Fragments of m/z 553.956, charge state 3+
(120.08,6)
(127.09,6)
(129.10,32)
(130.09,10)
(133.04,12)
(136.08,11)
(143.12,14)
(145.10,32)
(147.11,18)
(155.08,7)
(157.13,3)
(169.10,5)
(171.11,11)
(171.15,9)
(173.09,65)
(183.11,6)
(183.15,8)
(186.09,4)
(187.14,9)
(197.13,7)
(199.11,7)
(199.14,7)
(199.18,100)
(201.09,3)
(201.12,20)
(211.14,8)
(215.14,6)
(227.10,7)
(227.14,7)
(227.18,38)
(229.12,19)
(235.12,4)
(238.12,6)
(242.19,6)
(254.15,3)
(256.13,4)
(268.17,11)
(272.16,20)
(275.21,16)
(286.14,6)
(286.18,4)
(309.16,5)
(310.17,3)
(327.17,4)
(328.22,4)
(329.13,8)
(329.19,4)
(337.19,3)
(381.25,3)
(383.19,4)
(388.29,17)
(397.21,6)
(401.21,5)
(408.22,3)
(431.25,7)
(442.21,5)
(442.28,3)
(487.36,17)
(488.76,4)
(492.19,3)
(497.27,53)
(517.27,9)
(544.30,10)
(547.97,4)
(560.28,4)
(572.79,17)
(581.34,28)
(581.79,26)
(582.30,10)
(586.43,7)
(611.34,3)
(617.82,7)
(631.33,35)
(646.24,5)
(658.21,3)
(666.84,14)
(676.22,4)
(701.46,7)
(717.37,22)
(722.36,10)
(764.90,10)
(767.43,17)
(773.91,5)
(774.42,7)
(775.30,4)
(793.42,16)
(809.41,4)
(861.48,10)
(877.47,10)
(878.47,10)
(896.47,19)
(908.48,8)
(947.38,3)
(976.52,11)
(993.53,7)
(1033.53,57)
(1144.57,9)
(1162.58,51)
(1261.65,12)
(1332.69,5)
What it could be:
- GPTAVPAC[+57.0215]LPDPHLSK [fairly high]
PTMs: carbamidomethylation on C8; Molecular formula: C73H118N20O22S; Explained intensity: 13%; Bond coverage: 7 of 15; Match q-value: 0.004; Organism: Dicentrarchus labrax; Measured neutral mass: 1658.846 Da
Fragment assignments: a(2) (127.09) | y(1)-H2O (129.10) | y(1)-NH3 (130.09) | immonium C(cam) (133.04) | y(1) (147.11) | b(2) (155.08) | b(3)-H2O (238.12) | b(3) (256.13) | b(4)-H2O (309.16) | b(4) (327.17) | y(7)(2+) (397.21) | b(5)-H2O (408.22) | y(10)-H2O(2+) (560.28) | y(5) (581.34) | y(11)(2+) (617.82) | y(7) (793.42)
Likely interfering peptide: ILTAVEGDC[+57.0215]DVVLKK/3 at m/z 553.97, with b(2) (227.18) | y(2) (275.21) | b(3) (328.22) | y(3) (388.29) | y(4) (487.36) | y(5) (586.43) | y(6) (701.46) | y(7) (861.48) | y(8) (976.52) | y(9) (1033.53) | y(10) (1162.58) | y(11) (1261.65) | y(12) (1332.69)

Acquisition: The biological source of the sample is Dicentrarchus labrax. Conditions of this sample: material: blood serum. Protein cleavage by trypsin. The instrument used was Orbitrap Exploris 480.